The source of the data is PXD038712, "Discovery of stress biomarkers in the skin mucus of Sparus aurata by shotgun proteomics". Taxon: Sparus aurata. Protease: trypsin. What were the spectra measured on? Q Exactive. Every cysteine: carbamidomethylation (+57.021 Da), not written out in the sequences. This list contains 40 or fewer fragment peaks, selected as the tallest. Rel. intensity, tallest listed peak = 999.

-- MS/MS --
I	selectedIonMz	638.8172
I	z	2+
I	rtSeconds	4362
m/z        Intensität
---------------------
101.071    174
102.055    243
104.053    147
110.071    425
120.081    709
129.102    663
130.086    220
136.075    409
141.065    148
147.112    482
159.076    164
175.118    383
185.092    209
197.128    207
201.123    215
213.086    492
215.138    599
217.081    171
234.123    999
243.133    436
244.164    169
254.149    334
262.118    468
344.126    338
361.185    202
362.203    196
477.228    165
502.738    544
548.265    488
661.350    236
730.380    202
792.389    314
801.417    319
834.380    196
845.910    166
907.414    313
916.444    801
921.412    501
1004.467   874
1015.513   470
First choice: NFVDAANQLER
Match probability: 0.95
Alternatives: none in contention
Modifications: none
Intensity explained: 34%
Cleavages seen: 5 of 10
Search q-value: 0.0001
Taxon: Sparus aurata
Neutral mass: 1275.620 Da
Peak assignments: 101.071 (immonium Q); 102.055 (immonium E); 120.081 (immonium F); 175.118 (y1); 234.123 (a2); 262.118 (b2); 361.185 (b3); 730.380 (y6); 801.417 (y7); 916.444 (y8); 1015.513 (y9)
Probable second peptide in the scan: GTIPDMIADSQK (2+), giving 147.112 (y1); 159.076 (b2); 362.203 (y3); 477.228 (y4); 548.265 (y5); 661.350 (y6); 792.389 (y7); 907.414 (y8); 1004.467 (y9)